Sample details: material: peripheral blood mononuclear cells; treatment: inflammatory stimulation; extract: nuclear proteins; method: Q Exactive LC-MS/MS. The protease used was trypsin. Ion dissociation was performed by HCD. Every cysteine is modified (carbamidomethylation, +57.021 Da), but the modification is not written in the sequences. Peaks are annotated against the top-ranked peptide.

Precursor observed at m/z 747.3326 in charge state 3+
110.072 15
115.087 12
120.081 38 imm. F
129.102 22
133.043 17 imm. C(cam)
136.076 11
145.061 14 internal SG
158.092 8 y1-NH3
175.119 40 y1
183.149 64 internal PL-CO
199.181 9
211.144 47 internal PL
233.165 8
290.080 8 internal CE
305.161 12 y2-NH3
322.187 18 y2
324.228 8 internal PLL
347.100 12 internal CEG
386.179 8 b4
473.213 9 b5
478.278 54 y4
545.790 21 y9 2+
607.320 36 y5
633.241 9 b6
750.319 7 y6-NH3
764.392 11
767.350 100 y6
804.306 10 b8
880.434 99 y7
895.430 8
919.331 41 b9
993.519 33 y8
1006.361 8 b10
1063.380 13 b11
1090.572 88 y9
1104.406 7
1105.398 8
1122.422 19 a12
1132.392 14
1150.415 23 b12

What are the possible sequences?
GGRDSCNGDSGSPLLCEGVFR
Match confidence: 0.99
Could also be: none in contention

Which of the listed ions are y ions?
y1, y2, y4, y5, y6, y7, y8 and y9.

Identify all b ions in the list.
b4, b5, b6, b8, b9, b10, b11 and b12.

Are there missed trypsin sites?
1 missed: after R3.